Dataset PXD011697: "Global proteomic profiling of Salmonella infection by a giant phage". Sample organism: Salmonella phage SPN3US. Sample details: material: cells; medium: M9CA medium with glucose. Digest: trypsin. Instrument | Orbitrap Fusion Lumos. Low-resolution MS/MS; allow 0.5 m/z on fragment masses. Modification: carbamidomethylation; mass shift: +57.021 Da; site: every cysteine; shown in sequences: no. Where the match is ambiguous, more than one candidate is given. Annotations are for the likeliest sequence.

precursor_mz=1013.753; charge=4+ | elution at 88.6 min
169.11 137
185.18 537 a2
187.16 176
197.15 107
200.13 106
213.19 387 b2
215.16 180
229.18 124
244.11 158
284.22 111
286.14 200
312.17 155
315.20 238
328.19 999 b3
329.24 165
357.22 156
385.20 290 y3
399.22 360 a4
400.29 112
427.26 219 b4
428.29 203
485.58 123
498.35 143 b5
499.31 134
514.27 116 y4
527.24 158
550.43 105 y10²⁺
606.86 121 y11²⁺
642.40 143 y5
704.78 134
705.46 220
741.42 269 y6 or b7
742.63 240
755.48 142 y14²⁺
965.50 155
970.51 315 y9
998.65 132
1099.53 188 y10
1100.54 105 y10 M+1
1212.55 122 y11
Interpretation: LVDVAQDLVVTEDDCGTHEGILM[+31.9898]TPVIEGGDVKEPLR
Assignment confidence: 0.30
Observed mass: 4050.983 Da